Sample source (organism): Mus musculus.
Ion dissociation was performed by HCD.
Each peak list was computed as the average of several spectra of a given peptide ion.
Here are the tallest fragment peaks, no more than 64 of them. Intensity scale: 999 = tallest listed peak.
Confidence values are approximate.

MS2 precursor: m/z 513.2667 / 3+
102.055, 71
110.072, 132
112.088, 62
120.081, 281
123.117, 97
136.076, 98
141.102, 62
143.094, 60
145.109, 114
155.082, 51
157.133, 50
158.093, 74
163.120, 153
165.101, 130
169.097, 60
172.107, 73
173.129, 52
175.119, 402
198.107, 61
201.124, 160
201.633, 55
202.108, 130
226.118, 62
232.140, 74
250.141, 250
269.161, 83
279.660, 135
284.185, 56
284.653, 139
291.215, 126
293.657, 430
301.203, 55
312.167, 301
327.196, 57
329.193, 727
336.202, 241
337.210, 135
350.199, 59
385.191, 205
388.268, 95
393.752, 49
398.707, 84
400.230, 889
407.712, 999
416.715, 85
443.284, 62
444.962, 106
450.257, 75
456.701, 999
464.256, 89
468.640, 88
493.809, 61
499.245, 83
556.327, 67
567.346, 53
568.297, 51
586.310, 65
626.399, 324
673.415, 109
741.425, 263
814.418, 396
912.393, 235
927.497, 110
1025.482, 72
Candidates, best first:
1) [iTRAQ4plex]-RES[Phospho]SLDILAPGR: 80%
2) [iTRAQ4plex]-RESS[Phospho]LDILAPGR: 15%
Positional isomers that this scan does not fully resolve.
Source protein: Pleckstrin homology domain-containing family G member 5 (Plekhg5, Q66T02)
Protein positions: 257-268
Protein's organism: Mus musculus
Explained peaks under the best match: b6-H3PO4++ 407.712; b6++ 456.701; y4 400.230; y3 329.193; b4-H3PO4++ 293.657; y1 175.119; b6-H3PO4 814.418; y6 626.399; y3-NH3 312.167; y7 741.425; b3-H3PO4++ 250.141; b6 912.393; SL internal 201.124; y3++ 165.101; cleaved tag 145.109; b7-H3PO4 927.497; b7-H3PO4++ 464.256; y1-NH3 158.093; y2 232.140; b7 1025.482; E immonium 102.055; b4-H3PO4 586.310; R-NH3 immonium 112.088; APG internal 226.118; AP-CO internal 141.102; AP internal 169.097; b5-H3PO4++ 350.199; SL-CO internal 173.129; PG internal 155.082